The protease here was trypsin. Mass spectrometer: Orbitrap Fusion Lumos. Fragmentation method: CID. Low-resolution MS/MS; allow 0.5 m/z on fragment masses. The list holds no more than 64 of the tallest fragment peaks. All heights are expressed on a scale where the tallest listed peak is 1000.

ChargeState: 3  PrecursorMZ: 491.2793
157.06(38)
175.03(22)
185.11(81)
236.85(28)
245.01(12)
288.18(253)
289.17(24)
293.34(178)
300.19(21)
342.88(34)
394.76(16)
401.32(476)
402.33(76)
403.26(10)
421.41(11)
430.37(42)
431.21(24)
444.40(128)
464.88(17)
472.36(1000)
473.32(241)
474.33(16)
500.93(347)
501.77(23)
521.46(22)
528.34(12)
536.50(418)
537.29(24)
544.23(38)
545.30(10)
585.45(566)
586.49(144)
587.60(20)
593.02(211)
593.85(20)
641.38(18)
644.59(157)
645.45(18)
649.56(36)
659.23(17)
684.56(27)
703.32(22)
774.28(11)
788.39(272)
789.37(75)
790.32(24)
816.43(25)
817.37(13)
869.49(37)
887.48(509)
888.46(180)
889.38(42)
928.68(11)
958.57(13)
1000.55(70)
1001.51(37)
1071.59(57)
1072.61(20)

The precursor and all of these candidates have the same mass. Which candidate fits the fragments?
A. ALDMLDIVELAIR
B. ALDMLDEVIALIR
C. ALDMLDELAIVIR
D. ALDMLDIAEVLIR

B fits best. A count of matched b and y ions gives 15 for A, 22 for B, 15 for C and 14 for D.

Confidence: 0.99
Fragment annotation:
175.03: y_1
185.11: b_2
236.85: y_4++
288.18: y_2
293.34: y_5++
300.19: b_3
342.88: y_6++
401.32: y_3
402.33: y_3 M+1
444.40: b_8++
472.36: y_4
473.32: y_4 M+1
500.93: b_9++
521.46: y_9++
536.50: b_10++
544.23: b_5
545.30: b_5 M+1
585.45: y_5
586.49: y_5 M+1
593.02: b_11++
644.59: y_11++
649.56: b_12++
684.56: y_6
788.39: b_7
789.37: b_7 M+1
869.49: b_8-H2O
887.48: b_8
888.46: b_8 M+1
1000.55: b_9
1001.51: b_9 M+1
1071.59: b_10
1072.61: b_10 M+1